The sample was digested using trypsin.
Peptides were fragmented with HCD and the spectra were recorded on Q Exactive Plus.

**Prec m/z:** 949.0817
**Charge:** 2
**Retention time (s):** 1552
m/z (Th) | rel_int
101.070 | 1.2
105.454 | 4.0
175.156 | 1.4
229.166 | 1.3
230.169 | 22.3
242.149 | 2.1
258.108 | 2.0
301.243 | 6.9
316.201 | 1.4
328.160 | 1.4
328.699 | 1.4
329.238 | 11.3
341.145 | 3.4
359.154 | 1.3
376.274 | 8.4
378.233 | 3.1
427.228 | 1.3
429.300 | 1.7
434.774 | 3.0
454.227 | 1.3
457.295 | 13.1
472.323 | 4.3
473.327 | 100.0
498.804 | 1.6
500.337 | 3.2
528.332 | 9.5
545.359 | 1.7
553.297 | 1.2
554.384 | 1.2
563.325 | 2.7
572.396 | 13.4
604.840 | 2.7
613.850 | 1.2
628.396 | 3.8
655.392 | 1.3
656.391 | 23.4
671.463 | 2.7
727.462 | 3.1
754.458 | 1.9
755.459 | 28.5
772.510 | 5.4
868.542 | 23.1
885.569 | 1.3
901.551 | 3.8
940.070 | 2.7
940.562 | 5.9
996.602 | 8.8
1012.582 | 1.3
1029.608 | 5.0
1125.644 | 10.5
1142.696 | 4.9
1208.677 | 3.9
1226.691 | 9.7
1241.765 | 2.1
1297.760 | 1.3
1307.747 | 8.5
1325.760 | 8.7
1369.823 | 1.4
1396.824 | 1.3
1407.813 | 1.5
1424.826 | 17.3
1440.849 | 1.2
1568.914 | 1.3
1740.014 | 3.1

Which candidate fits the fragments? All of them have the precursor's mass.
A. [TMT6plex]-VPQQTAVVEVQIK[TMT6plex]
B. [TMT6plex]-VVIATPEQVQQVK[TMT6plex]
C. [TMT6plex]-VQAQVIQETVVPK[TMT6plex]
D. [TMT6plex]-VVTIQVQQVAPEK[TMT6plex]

The answer is C, [TMT6plex]-VQAQVIQETVVPK[TMT6plex]. Matched ions (b and y): 3 for A, 3 for B, 23 for C and 3 for D.

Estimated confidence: secure
Marked peaks: 473.327 is y2; 755.459 is b5; 656.391 is b4; 868.542 is b6; 230.169 is intact tag; 1424.826 is b11; 572.396 is y3; 457.295 is b2; 329.238 is b1; 1125.644 is b8; 1226.691 is b9; 528.332 is b3; 996.602 is b7; 1325.760 is b10; 1307.747 is b10-H2O; 376.274 is y1; 301.243 is a1; 940.562 is precursor-NH3++; 772.510 is y5; 1029.608 is y7; 1142.696 is y8; 1208.677 is b9-H2O; 628.396 is a4; 901.551 is y6; 341.145 is int(QET-H2O); 500.337 is a3; 727.462 is a5; 671.463 is y4; 940.070 is precursor-H2O++; 242.149 is int(IQ); 1241.765 is y9; 258.108 is int(QE); 429.300 is a2; 1369.823 is y10; 328.160 is int(QAQ); 1568.914 is y12; 1012.582 is y7-NH3; 1396.824 is a11; 427.228 is int(QAQV); 1297.760 is a10; 359.154 is int(QET); 101.070 is immonium Q; 1440.849 is y11; 554.384 is y3-H2O